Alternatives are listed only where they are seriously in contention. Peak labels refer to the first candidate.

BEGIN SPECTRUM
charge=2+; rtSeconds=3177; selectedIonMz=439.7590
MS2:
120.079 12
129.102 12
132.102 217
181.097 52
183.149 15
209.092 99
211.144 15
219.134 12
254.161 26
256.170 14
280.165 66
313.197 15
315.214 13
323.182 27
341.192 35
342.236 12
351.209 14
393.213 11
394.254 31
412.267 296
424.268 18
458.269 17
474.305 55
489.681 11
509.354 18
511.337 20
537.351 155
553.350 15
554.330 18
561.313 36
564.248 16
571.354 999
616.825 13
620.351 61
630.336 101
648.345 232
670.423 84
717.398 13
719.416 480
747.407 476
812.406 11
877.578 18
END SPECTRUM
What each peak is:
m/z 132.102: y1
m/z 181.097: a2
m/z 209.092: b2
m/z 254.161: internal PR
m/z 280.165: a3
m/z 323.182: internal PRS-H2O
m/z 341.192: internal PRS
m/z 474.305: y4
m/z 553.350: y5-H2O
m/z 554.330: y5-NH3
m/z 561.313: b5
m/z 571.354: y5
m/z 620.351: a6
m/z 630.336: b6-H2O
m/z 648.345: b6
m/z 670.423: y6
m/z 719.416: a7
m/z 747.407: b7
Suggested sequence: [-17.0265]-QPVPRSVL (0.99)
Modifications: cyclisation to pyroglutamate on the N-terminus
Calculated monoisotopic mass: 877.5022 Da
Error: +1.5 ppm
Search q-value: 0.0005
Protein: Interferon-induced 35 kDa protein (IFI35, P80217)
Residues the ladder does not order: Q1-P2

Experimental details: This one is from Homo sapiens. Conditions of this sample: strain: C1R.B*07:02; material: B-lymphoblastoid cells; genotype: transfected with HLA-B*07:02; treatment: uninfected; extract: HLA class I peptides immunopurified with W6/32 antibody; fraction: pool 3. Which protease was used? None; the peptides were measured undigested. Spectra were acquired on Q Exactive.